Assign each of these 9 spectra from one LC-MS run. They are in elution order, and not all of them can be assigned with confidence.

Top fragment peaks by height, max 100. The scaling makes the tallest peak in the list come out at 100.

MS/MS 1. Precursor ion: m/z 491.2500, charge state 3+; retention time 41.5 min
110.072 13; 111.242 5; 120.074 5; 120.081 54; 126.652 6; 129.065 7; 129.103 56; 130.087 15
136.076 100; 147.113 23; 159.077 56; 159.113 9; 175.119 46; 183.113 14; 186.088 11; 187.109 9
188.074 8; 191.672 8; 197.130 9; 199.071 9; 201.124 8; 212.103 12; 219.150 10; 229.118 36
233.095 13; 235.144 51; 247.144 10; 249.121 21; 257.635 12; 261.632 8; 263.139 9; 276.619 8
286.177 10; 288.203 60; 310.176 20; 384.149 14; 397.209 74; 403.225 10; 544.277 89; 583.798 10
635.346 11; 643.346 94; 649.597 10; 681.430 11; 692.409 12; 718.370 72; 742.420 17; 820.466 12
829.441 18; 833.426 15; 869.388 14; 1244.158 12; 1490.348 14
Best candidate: IN[Deamidated]GQTQSVVFSYK [90%]
Peak labels:
120.081 imm F
129.103 y1-H2O
130.087 y1-NH3
136.076 imm Y
147.113 y1
159.113 int(SV-CO)
186.088 int(GQ)
187.109 int(SV)
201.124 a2
219.150 int(VF-CO)
229.118 b2
247.144 int(VF)
286.177 int(SVV)
310.176 y2
397.209 y3
544.277 y4
643.346 y5
742.420 y6
829.441 y7

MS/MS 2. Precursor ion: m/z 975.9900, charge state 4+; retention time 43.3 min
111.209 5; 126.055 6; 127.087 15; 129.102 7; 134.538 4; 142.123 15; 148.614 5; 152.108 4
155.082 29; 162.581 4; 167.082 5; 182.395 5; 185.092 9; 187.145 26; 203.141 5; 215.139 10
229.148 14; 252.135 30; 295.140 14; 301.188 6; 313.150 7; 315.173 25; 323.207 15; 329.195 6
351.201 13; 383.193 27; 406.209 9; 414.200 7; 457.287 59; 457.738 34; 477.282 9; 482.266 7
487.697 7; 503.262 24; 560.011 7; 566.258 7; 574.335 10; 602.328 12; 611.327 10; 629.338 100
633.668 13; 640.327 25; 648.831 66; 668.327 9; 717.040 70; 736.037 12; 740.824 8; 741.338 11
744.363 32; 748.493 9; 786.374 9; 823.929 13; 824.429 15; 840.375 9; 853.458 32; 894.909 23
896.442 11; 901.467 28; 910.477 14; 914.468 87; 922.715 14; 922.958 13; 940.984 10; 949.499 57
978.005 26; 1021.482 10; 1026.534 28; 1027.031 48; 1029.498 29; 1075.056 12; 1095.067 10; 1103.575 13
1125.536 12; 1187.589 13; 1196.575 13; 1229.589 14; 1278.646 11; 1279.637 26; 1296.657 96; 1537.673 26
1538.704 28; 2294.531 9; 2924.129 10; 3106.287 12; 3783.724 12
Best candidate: ITPSQTTDERGPPGEQGPPGPPGPPGVPGIDGIDGDRGPK as its M+1 isotope [90%]
Peak labels:
127.087 int(GP-CO)
129.102 y1-H2O
155.082 int(GP)
167.082 int(PS-H2O)
185.092 int(PS)
187.145 a2
215.139 b2
229.148 y4++
252.135 int(GPP)
295.140 int(PSQ-H2O)
301.188 y3
313.150 int(PSQ)
315.173 y6++
351.201 int(PPGV)
383.193 int(PGID)
406.209 int(PGPPG)
414.200 int(TPSQ)
457.287 y4
457.738 y9++
503.262 int(PPGPPG)
566.258 int(PPGEQG)
611.327 y6-H2O
629.338 y6
648.831 y13++
717.040 y23+++
744.363 y7
823.929 y17++
824.429 y17++ M+1
914.468 y9
940.984 y20-NH3++
949.499 y20++
978.005 y21++
1026.534 y22++
1027.031 y22++ M+1
1029.498 y10
1075.056 y23++
1103.575 y24++
1278.646 y13-H2O
1279.637 y13-NH3
1296.657 y13

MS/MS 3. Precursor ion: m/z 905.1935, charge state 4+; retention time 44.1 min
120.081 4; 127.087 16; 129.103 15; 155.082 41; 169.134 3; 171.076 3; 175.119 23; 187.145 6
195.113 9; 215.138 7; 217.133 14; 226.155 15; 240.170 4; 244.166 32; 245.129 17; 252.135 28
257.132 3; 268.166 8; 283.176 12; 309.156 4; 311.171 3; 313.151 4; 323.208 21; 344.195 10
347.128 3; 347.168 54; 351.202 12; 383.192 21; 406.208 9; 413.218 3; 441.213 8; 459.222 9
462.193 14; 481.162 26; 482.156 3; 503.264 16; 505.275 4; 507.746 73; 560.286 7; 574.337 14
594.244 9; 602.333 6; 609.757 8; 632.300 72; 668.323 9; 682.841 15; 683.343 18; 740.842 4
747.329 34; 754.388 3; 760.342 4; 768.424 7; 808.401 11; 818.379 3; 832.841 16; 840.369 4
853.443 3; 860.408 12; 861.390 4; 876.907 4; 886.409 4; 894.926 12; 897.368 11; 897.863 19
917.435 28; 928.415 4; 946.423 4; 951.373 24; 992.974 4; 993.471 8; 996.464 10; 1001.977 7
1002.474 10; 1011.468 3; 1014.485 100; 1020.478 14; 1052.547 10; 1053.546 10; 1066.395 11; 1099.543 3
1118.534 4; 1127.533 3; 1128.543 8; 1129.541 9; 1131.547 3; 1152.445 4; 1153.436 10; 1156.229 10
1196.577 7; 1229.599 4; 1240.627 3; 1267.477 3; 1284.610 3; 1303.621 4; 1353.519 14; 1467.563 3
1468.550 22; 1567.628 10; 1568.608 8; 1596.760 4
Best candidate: ITPSQTTDERGPPGEQGPPGPPGPPGVPGIDGIDGDR [90%]
Peak labels:
127.087 int(GP-CO)
155.082 int(GP)
175.119 y1
187.145 a2
195.113 int(PP)
215.138 b2
252.135 int(GPP)
268.166 int(PGI)
309.156 int(GPPG)
311.171 int(GVPG)
313.151 int(PSQ)
347.168 y3
351.202 int(PPGV)
383.192 int(PGID)
406.208 int(PGPPG)
459.222 y9++
462.193 y4
503.264 int(PPGPPG)
505.275 int(PGPPGV)
507.746 y10++
632.300 y6
682.841 y14++
683.343 y14++ M+1
747.329 y7
808.401 y17++
860.408 y8
917.435 y9
992.974 b20-H2O++
993.471 b20-NH3++
996.464 y10-H2O
1001.977 b20++
1002.474 b20++ M+1
1014.485 y10
1118.534 b23-H2O++
1127.533 b23++
1129.541 b10

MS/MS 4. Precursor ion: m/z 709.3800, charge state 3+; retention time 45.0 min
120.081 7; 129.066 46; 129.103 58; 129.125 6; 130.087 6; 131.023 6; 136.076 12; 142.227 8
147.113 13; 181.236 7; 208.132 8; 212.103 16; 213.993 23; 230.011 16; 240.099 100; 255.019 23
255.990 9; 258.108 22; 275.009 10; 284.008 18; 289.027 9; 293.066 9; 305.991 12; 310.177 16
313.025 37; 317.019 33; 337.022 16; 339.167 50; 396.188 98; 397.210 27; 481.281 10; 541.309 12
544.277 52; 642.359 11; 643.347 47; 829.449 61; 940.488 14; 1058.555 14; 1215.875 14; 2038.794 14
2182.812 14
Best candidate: EQVGIKIN[Deamidated]GQTQSVVFSYK [50%]; else EQVGIKINGQTQSVVFSYK as its M+1 isotope [30%]; else EQVGIKINGQ[Deamidated]TQSVVFSYK [10%]
Peak labels under the best match:
120.081 imm F
129.103 y1-H2O
130.087 y1-NH3
136.076 imm Y
147.113 y1
240.099 b2-H2O
258.108 b2
310.177 y2
339.167 b3-H2O
396.188 b4-H2O
397.210 y3
544.277 y4
643.347 y5
829.449 y7
940.488 y8-NH3
1058.555 y9

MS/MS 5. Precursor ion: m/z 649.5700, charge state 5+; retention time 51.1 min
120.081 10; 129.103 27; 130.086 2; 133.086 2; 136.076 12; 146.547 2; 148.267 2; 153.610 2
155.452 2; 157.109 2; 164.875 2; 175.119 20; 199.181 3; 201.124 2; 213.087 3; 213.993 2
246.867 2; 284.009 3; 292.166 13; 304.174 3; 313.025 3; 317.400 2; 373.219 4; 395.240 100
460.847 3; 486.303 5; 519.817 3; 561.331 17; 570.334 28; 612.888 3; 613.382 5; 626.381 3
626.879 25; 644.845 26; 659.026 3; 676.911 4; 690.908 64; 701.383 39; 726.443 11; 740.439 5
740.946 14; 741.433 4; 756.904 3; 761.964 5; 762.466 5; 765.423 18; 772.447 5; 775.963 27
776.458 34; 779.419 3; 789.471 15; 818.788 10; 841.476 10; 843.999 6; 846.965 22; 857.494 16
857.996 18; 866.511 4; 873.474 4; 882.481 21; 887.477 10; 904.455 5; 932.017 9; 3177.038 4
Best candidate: RAIQRVVGSATLQVAYKLGNNVDFRIPTR as its M+1 isotope [90%]
Peak labels:
120.081 imm F
136.076 imm Y
157.109 y1-H2O
175.119 y1
292.166 int(YK)
373.219 y3
395.240 y6++
486.303 y4
519.817 b10++
561.331 b11-H2O++
570.334 b11++
626.879 b12++
644.845 y11++
690.908 b13++
701.383 y12++
740.439 b14++
740.946 b14++ M+1
765.423 y13++
772.447 y6-NH3
775.963 b15++
776.458 b15++ M+1
789.471 y6
818.788 b23+++
846.965 y14++
857.494 b16++
857.996 b16++ M+1
873.474 y24+++
882.481 y15++
887.477 y7-NH3
932.017 y16++

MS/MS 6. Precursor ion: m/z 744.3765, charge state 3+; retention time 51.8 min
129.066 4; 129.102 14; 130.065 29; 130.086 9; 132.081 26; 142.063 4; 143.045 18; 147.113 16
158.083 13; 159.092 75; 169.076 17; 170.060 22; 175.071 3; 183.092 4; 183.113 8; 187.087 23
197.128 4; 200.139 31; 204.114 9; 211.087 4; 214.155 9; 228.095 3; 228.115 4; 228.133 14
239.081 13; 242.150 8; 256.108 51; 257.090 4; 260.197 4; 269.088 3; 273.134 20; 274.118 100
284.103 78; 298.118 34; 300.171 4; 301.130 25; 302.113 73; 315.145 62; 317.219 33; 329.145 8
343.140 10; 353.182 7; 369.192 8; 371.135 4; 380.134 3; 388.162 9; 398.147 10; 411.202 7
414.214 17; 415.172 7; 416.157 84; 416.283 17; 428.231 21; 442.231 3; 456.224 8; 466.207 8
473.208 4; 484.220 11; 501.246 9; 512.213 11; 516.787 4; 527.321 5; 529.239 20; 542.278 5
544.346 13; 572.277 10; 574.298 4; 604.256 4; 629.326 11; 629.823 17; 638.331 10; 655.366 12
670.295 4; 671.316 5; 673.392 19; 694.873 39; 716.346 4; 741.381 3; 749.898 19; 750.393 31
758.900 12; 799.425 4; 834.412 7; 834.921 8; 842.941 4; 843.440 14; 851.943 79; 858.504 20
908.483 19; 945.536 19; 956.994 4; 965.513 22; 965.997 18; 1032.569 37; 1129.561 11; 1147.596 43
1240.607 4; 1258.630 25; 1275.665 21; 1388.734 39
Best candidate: NWN[Deamidated]IWQIQDSSGKEQVGIK [90%]; else N[Deamidated]WNIWQIQDSSGKEQVGIK [5%]
Peak labels under the best match:
129.102 y1-H2O
130.086 y1-NH3
147.113 y1
159.092 imm W
175.071 int(SS)
200.139 int(QV-CO)
214.155 int(QI-CO)
228.133 int(QV)
242.150 int(QI)
260.197 y2
273.134 a2
274.118 int(WN[Deamidated]-CO)
284.103 b2-NH3
300.171 int(IW)
301.130 b2
302.113 int(WN[Deamidated])
315.145 int(WQ)
317.219 y3
388.162 a3
398.147 b3-H2O
416.157 b3
416.283 y4
428.231 int(IWQ)
501.246 a4
512.213 b4-NH3
516.787 y10++
527.321 y5-NH3
529.239 b4
544.346 y5
574.298 y11++
629.326 y12-H2O++
629.823 y12-NH3++
638.331 y12++
673.392 y6
694.873 y13++
749.898 y14-H2O++
750.393 y14-NH3++
758.900 y14++
842.941 y15-H2O++
851.943 y15++
858.504 y8
908.483 y16++
945.536 y9
956.994 y17-H2O++
965.997 y17++
1032.569 y10
1147.596 y11
1258.630 y12-NH3
1275.665 y12
1388.734 y13

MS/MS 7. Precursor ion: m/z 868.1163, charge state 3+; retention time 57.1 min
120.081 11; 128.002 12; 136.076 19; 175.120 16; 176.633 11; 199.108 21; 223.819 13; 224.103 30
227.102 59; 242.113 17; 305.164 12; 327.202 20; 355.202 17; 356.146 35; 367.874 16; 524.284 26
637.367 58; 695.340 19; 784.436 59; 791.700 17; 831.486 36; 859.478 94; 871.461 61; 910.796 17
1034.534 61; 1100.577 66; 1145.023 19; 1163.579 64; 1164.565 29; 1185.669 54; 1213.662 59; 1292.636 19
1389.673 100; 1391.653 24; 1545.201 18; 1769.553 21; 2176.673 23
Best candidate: IPTRN[Deamidated]LYPSGLPEEYSFLTTFR [99%]
Peak labels:
120.081 imm F
136.076 imm Y
175.120 y1
199.108 int(PT)
224.103 int(PSG-H2O)
227.102 int(PE)
242.113 int(PSG)
305.164 y2-NH3
356.146 int(PEE)
524.284 y4
637.367 y5
695.340 y11++
784.436 y6
859.478 b7
1034.534 y8
1100.577 b10
1163.579 y9
1185.669 a11
1213.662 b11
1389.673 y11

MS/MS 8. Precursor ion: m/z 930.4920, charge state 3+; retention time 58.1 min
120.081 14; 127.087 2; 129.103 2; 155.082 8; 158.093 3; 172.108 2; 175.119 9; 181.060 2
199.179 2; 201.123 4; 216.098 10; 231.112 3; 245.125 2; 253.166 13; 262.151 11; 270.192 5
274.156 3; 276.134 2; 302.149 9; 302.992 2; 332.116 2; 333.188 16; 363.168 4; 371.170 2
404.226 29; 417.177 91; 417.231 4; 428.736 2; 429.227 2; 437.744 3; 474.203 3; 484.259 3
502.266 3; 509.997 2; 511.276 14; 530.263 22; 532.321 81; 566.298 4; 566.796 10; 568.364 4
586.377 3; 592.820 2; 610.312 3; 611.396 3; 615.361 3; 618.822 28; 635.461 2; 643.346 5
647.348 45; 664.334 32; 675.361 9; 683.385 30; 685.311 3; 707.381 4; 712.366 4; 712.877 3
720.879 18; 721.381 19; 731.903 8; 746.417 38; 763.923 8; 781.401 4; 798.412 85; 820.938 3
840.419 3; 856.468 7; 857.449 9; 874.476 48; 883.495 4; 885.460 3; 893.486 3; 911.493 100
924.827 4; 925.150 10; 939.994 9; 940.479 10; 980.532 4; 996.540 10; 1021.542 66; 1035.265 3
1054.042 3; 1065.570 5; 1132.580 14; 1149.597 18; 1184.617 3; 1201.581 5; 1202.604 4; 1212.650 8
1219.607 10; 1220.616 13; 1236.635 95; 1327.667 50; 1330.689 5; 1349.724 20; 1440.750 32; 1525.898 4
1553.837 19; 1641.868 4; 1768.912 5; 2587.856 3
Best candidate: IRIGQDDLPGFDLISQFQVDKAASR [99%]
Peak labels:
120.081 imm F
127.087 b2-NH3++
155.082 int(PG)
158.093 y1-NH3
175.119 y1
201.123 int(IS)
216.098 int(SQ)
245.125 y2-NH3
253.166 b2-NH3
262.151 y2
270.192 b2
276.134 int(QF)
302.149 int(PGF)
333.188 y3
363.168 int(SQF)
404.226 y4
417.177 int(PGFD)
428.736 y8-H2O++
429.227 y8-NH3++
437.744 y8++
502.266 y9-H2O++
511.276 y9++
530.263 int(PGFDL)
532.321 y5
566.298 y10-H2O++
566.796 y10-NH3++
610.312 y11-NH3++
618.822 y11++
643.346 int(PGFDLI)
647.348 y6
664.334 b12++
675.361 y12++
683.385 b6
712.366 b13-NH3++
720.879 b13++
721.381 b13++ M+1
731.903 y13++
746.417 y7
798.412 b7
820.938 b15++
856.468 y8-H2O
857.449 y8-NH3
874.476 y8
883.495 a8
893.486 b8-H2O
911.493 b8
939.994 y17++
996.540 y18++
1021.542 y9
1054.042 y19++
1065.570 b10
1132.580 y10-NH3
1149.597 y10
1184.617 b21-H2O++
1212.650 b11
1219.607 y11-NH3
1220.616 y11-NH3 M+1
1236.635 y11
1327.667 b12
1349.724 y12
1440.750 b13
1553.837 b14
1768.912 b16

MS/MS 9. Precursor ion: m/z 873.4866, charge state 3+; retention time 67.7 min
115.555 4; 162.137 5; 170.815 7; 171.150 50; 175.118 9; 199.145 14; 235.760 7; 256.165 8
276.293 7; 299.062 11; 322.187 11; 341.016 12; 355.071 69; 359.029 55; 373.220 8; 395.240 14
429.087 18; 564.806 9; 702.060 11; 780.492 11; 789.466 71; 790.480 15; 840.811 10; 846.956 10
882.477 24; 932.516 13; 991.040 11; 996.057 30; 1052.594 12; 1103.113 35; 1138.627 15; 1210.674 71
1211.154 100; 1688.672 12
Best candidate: VVGSATLQVAYKLGNNVDFRIPTR [90%]
Peak labels:
171.150 a2
175.118 y1
199.145 b2
256.165 b3
373.220 y3
395.240 y6++
789.466 y6
846.956 y14++
882.477 y15++
996.057 y17++
1052.594 y18++
1103.113 y19++
1138.627 y20++
1210.674 y22++

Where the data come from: The sample originates from Homo sapiens. Proteins were digested with trypsin. Ions fragmented via HCD.